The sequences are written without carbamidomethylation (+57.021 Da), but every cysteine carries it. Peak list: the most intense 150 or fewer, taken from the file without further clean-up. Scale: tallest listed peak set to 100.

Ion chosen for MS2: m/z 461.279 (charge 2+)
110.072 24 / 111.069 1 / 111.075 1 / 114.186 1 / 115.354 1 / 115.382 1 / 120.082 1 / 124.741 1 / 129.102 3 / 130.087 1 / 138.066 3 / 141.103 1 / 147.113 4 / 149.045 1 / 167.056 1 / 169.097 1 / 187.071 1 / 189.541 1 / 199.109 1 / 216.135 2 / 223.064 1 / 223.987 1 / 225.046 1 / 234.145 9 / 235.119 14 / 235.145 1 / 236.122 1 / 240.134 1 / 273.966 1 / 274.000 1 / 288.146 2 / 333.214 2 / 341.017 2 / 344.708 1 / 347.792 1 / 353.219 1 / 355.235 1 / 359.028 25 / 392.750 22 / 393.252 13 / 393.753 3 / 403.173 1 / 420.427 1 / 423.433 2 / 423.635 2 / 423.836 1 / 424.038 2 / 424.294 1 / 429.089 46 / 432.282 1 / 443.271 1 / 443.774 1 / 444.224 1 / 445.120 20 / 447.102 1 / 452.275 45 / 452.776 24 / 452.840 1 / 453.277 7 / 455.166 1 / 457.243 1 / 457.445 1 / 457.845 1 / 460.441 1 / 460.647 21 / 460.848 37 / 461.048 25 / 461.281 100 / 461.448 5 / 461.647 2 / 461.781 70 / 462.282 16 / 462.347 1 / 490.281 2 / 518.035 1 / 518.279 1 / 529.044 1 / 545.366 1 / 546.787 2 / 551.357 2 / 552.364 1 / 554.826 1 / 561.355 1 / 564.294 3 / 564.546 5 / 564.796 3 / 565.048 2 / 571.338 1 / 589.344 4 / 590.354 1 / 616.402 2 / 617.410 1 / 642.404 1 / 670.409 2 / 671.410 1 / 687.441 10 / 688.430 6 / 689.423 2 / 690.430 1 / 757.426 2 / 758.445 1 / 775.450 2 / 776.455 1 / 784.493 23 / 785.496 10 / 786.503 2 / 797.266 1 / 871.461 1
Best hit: HPAALVVSK - very strong, 99%
PTMs: none
Theoretical neutral mass: 920.5444 Da
Bonds covered: 8 of 8
Source protein: Protein FAM234B (FAM234B, A2RU67)
Species: Homo sapiens
Order taken from the database: none
Peak labels: 461.28: parent 2+, 461.78: parent 2+ isotope, 452.28: parent-H2O 2+, 110.07: imm. H, 452.78: parent-H2O 2+ isotope, 784.49: y8, 392.75: y8 2+, 462.28: a5, 235.12: b2, 393.25: y8 2+ isotope, 785.50: y8 isotope, 687.44: y7, 234.15: y2, 453.28: parent-H2O 2+ 2nd isotope, 589.34: b6, 147.11: y1, 129.10: y1-H2O, 393.75: y8 2+ 2nd isotope, 616.40: y6, 333.21: y3, 551.36: internal PAALVV, 670.41: b7-H2O, 786.50: y8 2nd isotope, 490.28: b5, 288.15: b3-H2O, 775.45: b8, 216.14: y2-H2O, 236.12: b2 isotope, 776.46: b8 isotope, 130.09: y1-NH3, 353.22: internal PAAL, 571.34: b6-H2O, 240.13: internal PAA, 671.41: b7-H2O isotope, 169.10: internal PA, 111.08: imm. H isotope, 432.28: y4, 355.24: internal AALV, 617.41: y6 isotope, 552.36: internal PAALVV isotope, 141.10: internal PA-CO, 561.36: a6, 545.37: y5, 344.71: b7 2+

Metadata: The material is from Homo sapiens. Fragmentation was done with HCD.